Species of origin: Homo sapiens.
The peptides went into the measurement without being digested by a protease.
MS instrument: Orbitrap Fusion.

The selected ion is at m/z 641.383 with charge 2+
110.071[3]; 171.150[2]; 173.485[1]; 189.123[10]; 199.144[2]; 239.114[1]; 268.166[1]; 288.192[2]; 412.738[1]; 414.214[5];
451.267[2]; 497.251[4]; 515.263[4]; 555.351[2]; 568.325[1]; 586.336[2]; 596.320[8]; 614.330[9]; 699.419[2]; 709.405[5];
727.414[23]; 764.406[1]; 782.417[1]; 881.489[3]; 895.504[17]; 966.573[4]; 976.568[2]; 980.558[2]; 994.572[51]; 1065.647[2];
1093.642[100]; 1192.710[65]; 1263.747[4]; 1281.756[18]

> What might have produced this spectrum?
YLHTVIPAVVVA (99%)

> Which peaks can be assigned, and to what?
110.071 -> immonium H, 171.150 -> int(VV-CO), 189.123 -> y2+, 199.144 -> int(VV), 239.114 -> int(HT), 268.166 -> int(PAV), 288.192 -> y3+, 412.738 -> b7++, 414.214 -> b3+, 451.267 -> int(LHTV), 497.251 -> b4-H2O+, 515.263 -> b4+, 555.351 -> y6+, 586.336 -> a5+, 596.320 -> b5-H2O+, 614.330 -> b5+, 699.419 -> a6+, 709.405 -> b6-H2O+, 727.414 -> b6+, 895.504 -> b8+, 966.573 -> a9+, 976.568 -> b9-H2O+, 994.572 -> b9+, 1065.647 -> a10+, 1093.642 -> b10+, 1192.710 -> b11+, 1281.756 -> p+

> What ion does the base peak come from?
m/z 1093.642 represents b10+, namely the first 10 residues (YLHTVIPAVV), charge 1+.